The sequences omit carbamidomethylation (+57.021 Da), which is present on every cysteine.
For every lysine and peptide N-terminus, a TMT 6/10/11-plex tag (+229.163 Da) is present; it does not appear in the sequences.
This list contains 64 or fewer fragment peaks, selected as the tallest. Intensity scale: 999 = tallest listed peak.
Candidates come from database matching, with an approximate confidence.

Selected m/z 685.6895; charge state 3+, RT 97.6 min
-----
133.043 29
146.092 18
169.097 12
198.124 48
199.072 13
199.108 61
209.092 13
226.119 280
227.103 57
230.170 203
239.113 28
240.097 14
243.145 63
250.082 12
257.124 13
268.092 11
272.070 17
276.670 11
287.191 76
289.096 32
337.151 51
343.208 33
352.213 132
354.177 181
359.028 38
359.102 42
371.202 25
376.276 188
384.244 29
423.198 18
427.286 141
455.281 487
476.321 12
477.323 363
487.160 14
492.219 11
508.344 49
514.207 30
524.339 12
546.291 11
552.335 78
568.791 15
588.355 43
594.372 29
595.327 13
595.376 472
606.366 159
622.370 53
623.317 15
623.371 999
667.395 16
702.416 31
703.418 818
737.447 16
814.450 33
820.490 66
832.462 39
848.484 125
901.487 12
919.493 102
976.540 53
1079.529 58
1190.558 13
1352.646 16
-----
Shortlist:
* GPAPAPQQCSEPETK	very high
PTMs: only the fixed ones | Elemental formula: C82[13C]8H145N21[15N]2O29S | Precursor mass error: -2.0 ppm | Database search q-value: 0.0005 | Protein: Rab-like protein 6 (RABL6, Q3YEC7) | Taxon: Homo sapiens | Precursor neutral mass: 2054.047 Da | Stretches of unproven order: P6-Q7
Fragment ions: 623.371: b5; 703.418: y4; 455.281: b3; 595.376: a5; 477.323: y2; 226.119: internal PQ; 230.170: intact tag; 376.276: y1; 354.177: internal PQQ; 606.366: y3; 427.286: a3; 352.213: y4(2+); 848.484: b7; 919.493: y6; 552.335: b4; 287.191: b1; 820.490: a7; 199.108: internal EP-CO; 1079.529: y7; 227.103: internal EP; 976.540: b8; 198.124: internal PQ-CO; 588.355: y3-H2O; 832.462: y5; 814.450: y5-H2O; 343.208: y4-H2O(2+); 289.096: internal QC; 702.416: b6-H2O; 514.207: internal PQQC; 384.244: b2; 133.043: imm C(cam); 1352.646: b11; 1190.558: y8-NH3; 257.124: internal QQ; 209.092: internal EP-H2O; 901.487: y6-H2O; 524.339: a4; 169.097: internal PA

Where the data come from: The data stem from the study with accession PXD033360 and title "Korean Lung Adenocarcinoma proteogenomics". The biological material was derived from Homo sapiens. Sample conditions: material: lung tissue; clinical group: never-smoker lung adenocarcinoma without EGFR or ALK alteration; extract: tryptic peptides, high-pH reversed-phase fraction, global proteome; fraction: 23. Protease for the digest: trypsin. The mass spectrometer used was Q Exactive, with HCD as the fragmentation method.